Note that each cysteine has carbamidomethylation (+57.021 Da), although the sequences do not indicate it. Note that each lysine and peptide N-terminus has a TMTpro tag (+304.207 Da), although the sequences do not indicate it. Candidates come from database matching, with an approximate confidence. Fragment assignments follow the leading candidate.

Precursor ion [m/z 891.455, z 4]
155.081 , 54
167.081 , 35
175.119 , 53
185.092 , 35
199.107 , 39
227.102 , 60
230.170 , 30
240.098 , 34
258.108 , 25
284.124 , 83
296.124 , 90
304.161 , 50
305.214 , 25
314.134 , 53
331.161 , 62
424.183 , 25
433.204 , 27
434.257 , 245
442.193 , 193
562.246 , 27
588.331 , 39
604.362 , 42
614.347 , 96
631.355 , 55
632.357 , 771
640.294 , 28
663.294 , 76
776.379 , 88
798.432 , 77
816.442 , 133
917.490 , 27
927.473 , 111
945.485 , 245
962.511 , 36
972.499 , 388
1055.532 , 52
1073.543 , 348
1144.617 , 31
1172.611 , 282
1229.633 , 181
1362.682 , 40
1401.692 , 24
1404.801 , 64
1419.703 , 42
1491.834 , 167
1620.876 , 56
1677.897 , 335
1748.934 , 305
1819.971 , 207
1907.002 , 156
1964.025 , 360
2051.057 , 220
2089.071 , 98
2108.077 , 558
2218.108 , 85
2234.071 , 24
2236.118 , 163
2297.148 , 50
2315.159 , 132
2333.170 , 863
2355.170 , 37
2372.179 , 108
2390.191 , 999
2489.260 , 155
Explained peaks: 155.081 is int GP; 167.081 is int PS-H2O; 175.119 is y1+; 185.092 is int PS; 199.107 is int PT; 227.102 is int PE; 240.098 is int EQ-H2O; 258.108 is int EQ; 284.124 is int GPE; 296.124 is int PSE-H2O; 304.161 is y2+; 305.214 is whole tag; 314.134 is int PSE; 433.204 is y3+; 434.257 is b1+; 442.193 is int PSEQ; 562.246 is y4+; 604.362 is a3+; 614.347 is b3-H2O+; 632.357 is b3+; 640.294 is int PTPSEQ; 663.294 is y5+; 776.379 is y6+; 798.432 is b5-H2O+; 816.442 is b5+; 917.490 is a6+; 927.473 is b6-H2O+; 945.485 is b6+; 972.499 is y8+; 1055.532 is b7-H2O+; 1073.543 is b7+; 1144.617 is a8+; 1172.611 is b8+; 1229.633 is b9+; 1404.801 is y9+; 1491.834 is y10+; 1620.876 is y11+; 1677.897 is y12+; 1748.934 is y13+; 1819.971 is y14+; 1907.002 is y15+; 1964.025 is y16+; 2051.057 is y17+; 2108.077 is y18+
Assignment: EPTPSEQVGPEGSGSAAGESKPVLTEEER
Probability: 99%
Monoisotopic mass: 3561.7932 Da | Share of listed intensity explained: 68% | Backbone bonds with an ion: 24 of 28 | Residues whose order the peaks leave open: P2-T3, P4-S5, P10-E11, P22-V23

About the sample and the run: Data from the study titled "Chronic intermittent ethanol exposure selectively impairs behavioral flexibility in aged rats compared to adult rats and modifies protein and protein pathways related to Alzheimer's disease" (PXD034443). Species: Rattus norvegicus. Recorded for this sample: material: hippocampus; time: young adult (8 weeks old at start); tmt mix: ethanol gavage and water gavage rats; fraction: 6. Peptides were generated by digestion with trypsin. The peptides were measured on Q Exactive HF.